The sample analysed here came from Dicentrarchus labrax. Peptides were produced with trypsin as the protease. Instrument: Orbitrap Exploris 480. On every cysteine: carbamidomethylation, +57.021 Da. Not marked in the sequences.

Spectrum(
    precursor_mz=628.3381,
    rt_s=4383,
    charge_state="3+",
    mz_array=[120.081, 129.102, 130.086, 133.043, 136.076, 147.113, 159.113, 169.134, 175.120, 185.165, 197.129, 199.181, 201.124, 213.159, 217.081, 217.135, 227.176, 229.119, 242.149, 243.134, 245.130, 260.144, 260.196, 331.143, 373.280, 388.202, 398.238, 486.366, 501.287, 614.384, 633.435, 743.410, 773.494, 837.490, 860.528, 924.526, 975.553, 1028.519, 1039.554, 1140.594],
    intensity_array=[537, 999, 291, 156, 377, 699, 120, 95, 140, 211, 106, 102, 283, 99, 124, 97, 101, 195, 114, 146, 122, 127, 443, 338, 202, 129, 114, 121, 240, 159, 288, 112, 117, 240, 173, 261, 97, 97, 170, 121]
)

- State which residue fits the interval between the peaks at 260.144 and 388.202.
  Between the peaks lies a gap of 128.058, matching glutamine (Q), for which the residue mass is 128.059.

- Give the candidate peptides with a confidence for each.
  MKQLLETDSGM(ox)FLILK
Estimated confidence: 99%

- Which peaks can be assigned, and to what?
    129.10 y1-H2O
  147.11 y1
  120.08 imm(F)
  260.20 y2
  130.09 y1-NH3
  633.44 y5
  924.53 y8
  501.29 b4
  837.49 y7
  373.28 y3
  860.53 y8-CH4SO
  1039.55 y9
  243.13 int(LE)
  388.20 b3
  260.14 b2
  217.08 int(TD)
  486.37 y4
  1140.59 y10
  773.49 y7-CH4SO
  242.15 int(QL)
  743.41 b6
  199.18 int(LL-CO)
  227.18 int(LL)
  975.55 y9-CH4SO
  1028.52 b9-H2O